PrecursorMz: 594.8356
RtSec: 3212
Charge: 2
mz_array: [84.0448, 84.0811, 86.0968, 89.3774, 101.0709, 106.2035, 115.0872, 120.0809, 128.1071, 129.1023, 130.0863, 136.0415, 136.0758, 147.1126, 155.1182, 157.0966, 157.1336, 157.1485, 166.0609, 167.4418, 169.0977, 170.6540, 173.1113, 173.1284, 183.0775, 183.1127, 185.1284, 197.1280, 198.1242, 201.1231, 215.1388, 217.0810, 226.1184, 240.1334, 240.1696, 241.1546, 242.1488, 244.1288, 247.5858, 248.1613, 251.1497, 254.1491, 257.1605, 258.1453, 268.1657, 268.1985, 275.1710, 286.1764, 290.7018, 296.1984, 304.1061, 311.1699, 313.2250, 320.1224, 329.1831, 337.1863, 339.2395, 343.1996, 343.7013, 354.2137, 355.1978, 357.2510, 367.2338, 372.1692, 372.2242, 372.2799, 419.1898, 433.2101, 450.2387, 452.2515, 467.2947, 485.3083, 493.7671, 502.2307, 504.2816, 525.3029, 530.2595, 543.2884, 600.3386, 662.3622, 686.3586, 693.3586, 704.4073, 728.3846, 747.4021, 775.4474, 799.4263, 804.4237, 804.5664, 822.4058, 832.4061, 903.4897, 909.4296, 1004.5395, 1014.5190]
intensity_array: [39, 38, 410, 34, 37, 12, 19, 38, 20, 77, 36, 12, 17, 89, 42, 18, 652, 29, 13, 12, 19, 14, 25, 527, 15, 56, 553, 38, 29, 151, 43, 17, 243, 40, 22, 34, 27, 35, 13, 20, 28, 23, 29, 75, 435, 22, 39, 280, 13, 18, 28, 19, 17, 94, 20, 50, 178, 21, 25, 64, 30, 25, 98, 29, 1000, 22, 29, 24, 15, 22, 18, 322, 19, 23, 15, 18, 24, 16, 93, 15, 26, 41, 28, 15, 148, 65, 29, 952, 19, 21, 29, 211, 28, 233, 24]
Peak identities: Imm-Q-NH3 84.0448, Imm-K-NH3 84.0811, Imm-L/I 86.0968, Imm-Q 101.0709, Imm-F 120.0809, y1-H2O+ 129.1023, y1-NH3+ 130.0863, y1+ 147.1126, int. VG 157.0966, a2+ 157.1336, int. TV-CO 173.1284, int. TV-H2O 183.1127, b2+ 185.1284, int. LT-H2O 197.1280, int. PQ-CO 198.1242, int. TV 201.1231, int. LT 215.1388, int. PQ 226.1184, y2-H2O+ 257.1605, y2-NH3+ 258.1453, b3-H2O+ 268.1657, y2+ 275.1710, b3+ 286.1764, int. GFD 320.1224, y3-H2O+ 354.2137, y3-NH3+ 355.1978, b4-H2O+ 367.2338, y3+ 372.2242, int. VGFD 419.1898, int. GFDL 433.2101, y8++ 452.2515, y4-H2O+ 467.2947, y4+ 485.3083, y9-H2O++ 493.7671, y5+ 600.3386, y6+ 747.4021, b8-H2O+ 799.4263, y7+ 804.4237, y8+ 903.4897, y9+ 1004.5395
Best candidate: ALTVGFDLPQK (confidence 99%)
Precursor error: +1.4 ppm
Explained intensity: 83%
Cleavages seen: 9 of 10
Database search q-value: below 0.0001
Precursor neutral mass: 1187.657 Da
Likely interfering peptide: IHPAITAAVSEVGSAMTK (3+, m/z 594.99): y2+ 248.1613, b2+ 251.1497, y4+ 450.2387, y7+ 693.3586, b7+ 704.4073, b8+ 775.4474, y8+ 822.4058, y9+ 909.4296

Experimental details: The sample under study is from Maribacter sp. MAR_2009_72. Conditions of this sample: strain: MAR_2009_72 (DSM 29384); material: cells; medium: HaHa_100V with 0.3 g/L casamino acids; treatment: galactose; dose: 2 g/L; time: harvest at OD600 0.25. Peptides were produced with trypsin as the protease. Instrument: Q Exactive HF, HCD.